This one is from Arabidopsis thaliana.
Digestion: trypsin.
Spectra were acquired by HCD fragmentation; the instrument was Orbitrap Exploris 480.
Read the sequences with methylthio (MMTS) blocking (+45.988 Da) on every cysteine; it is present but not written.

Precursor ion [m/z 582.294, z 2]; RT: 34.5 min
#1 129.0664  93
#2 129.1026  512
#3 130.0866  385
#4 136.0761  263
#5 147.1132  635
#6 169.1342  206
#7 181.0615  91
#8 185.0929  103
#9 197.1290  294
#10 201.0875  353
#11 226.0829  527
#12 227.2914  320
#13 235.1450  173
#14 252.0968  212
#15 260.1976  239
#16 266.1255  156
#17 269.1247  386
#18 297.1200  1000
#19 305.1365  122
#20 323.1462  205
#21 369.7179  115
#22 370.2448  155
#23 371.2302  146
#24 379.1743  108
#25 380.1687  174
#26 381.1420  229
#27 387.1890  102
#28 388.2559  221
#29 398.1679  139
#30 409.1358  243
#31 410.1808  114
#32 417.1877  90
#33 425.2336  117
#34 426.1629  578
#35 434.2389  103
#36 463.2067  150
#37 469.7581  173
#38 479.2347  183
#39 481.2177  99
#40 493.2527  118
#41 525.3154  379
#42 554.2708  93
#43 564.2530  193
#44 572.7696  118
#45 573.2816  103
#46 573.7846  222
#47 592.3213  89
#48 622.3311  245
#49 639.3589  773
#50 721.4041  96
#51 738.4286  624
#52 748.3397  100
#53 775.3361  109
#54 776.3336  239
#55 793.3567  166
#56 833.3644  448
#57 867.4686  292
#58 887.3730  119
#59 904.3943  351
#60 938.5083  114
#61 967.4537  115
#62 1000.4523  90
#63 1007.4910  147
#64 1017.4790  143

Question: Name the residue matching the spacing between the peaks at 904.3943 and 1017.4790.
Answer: The gap amounts to 113.0847; the matching residue is leucine or isoleucine (L/I) at residue mass 113.0841.

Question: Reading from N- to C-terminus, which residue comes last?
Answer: Lysine [K].

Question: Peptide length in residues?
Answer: Residue count: 10.

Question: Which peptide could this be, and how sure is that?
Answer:
#1 (-17.03)-QNAEVNHQLK (very high, 99%)

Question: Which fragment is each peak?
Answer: 129.10 (y1-18) | 130.09 (y1-17) | 147.11 (y1) | 201.09 (int AE) | 226.08 (b2) | 260.20 (y2) | 266.13 (int HQ) | 269.12 (a3) | 297.12 (b3) | 369.72 (y6^2) | 370.24 (y3-18) | 371.23 (y3-17) | 380.17 (int NHQ) | 388.26 (y3) | 398.17 (a4) | 409.14 (b4-17) | 425.23 (y7-18^2) | 426.16 (b4) | 434.24 (y7^2) | 469.76 (y8^2) | 479.23 (int VNHQ) | 493.25 (int NHQL) | 525.32 (y4) | 573.78 (p-17^2) | 622.33 (y5-17) | 639.36 (y5) | 721.40 (y6-17) | 738.43 (y6) | 748.34 (a7) | 776.33 (b7) | 867.47 (y7) | 887.37 (b8-17) | 904.39 (b8) | 938.51 (y8) | 1000.45 (b9-17) | 1017.48 (b9)

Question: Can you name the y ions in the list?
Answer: y1, y2, y3, y4, y5, y6, y7 and y8.